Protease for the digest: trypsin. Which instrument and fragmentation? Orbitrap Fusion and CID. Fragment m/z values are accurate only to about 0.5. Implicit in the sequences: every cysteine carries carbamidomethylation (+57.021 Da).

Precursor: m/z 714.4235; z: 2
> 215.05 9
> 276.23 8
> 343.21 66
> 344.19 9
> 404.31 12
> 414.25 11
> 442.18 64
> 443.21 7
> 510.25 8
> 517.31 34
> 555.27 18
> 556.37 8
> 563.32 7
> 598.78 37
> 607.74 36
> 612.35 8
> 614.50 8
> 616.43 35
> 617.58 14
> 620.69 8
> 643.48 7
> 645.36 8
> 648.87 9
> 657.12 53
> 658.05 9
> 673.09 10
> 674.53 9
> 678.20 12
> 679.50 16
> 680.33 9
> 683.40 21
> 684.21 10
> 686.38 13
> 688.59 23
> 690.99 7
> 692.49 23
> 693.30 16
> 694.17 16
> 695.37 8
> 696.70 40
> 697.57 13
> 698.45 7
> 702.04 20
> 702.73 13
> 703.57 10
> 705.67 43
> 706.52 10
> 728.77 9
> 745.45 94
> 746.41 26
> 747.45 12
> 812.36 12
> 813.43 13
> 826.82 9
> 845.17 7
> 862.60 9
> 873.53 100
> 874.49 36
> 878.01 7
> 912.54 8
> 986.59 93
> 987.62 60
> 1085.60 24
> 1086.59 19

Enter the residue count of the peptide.
Residue count: 12.

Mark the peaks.
| m/z | ion |
|---|---|
| 276.23 | y2 |
| 404.31 | y3 |
| 517.31 | y4 |
| 616.43 | y5 |
| 745.45 | y6 |
| 873.53 | y7 |
| 986.59 | y8 |
| 1085.60 | y9 |
| 607.74 | y10++ |
| 657.12 | y11++ |
| 215.05 | b2 |
| 343.21 | b3 |
| 442.18 | b4 |
| 555.27 | b5 |
| 683.40 | b6 |
| 812.36 | b7 |
| 414.25 | a4 |
| 705.67 | precursor-H2O++ |
| 443.21 | b4 iso1 |
| 556.37 | b5 iso1 |
| 617.58 | y5 iso1 |
| 684.21 | b6 iso1 |
| 746.41 | y6 iso1 |
| 874.49 | y7 iso1 |
| 987.62 | y8 iso1 |
| 1086.59 | y9 iso1 |

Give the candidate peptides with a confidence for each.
{"DVQVLKEVLQTR": "high"}

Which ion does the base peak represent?
m/z 873.53 is y7: the last 7 residues (KEVLQTR), charge 1+.